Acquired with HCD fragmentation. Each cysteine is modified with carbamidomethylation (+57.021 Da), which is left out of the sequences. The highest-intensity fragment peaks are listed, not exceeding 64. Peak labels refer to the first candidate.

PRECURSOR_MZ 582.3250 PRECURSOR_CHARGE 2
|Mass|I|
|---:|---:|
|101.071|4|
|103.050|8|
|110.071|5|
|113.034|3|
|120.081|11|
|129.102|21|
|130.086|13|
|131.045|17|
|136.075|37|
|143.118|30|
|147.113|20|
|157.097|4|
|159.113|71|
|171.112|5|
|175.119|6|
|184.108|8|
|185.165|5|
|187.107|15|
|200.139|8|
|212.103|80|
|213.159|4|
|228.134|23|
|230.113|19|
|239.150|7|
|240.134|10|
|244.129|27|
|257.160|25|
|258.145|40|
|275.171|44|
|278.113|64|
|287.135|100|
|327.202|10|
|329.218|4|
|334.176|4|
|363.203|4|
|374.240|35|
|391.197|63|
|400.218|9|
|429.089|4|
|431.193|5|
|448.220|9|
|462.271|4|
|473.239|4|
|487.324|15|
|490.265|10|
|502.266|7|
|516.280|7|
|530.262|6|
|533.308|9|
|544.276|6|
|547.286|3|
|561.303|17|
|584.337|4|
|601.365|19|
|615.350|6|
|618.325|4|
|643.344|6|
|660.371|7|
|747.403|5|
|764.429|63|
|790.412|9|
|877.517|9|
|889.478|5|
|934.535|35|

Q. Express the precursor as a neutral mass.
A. 1162.635 Da. Working: subtract the proton mass 1.00728 from the m/z, then multiply by 2.

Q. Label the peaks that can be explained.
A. y1 at 147.113; y2 at 275.171; y3 at 374.240; y4 at 487.324; y5 at 601.365; y6 at 764.429; y7 at 877.517; y8 at 934.535; b1 at 131.045; b2 at 230.113; b3 at 287.135; b4 at 400.218; b7 at 790.412; b8 at 889.478; y1-H2O at 129.102; y1-NH3 at 130.086; y2-H2O at 257.160; y2-NH3 at 258.145; y5-NH3 at 584.337; y6-NH3 at 747.403; b2-H2O at 212.103; a1 at 103.050; int GI-CO at 143.118; int VG at 157.097; int GI at 171.112; int LV-CO at 185.165; int NL-CO at 200.139; int LV at 213.159; int NL at 228.134; int YN at 278.113; int NLV at 327.202; int GIY at 334.176; int IYN at 391.197; int GIYN at 448.220; int YNLV at 490.265; imm Q at 101.071; imm Y at 136.075

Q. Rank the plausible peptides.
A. [Carbamyl]-SVGIYNLVQK
Match probability: 0.99

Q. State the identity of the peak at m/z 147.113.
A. The ion observed at m/z 147.113 is y1. It represents the last residue (K), charge 1+.

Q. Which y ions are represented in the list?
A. y1, y2, y3, y4, y5, y6, y7 and y8.

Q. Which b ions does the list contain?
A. b1, b2, b3, b4, b7 and b8.

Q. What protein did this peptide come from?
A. X-ray repair cross-complementing protein 6 (XRCC6, P12956), residues 270 to 279.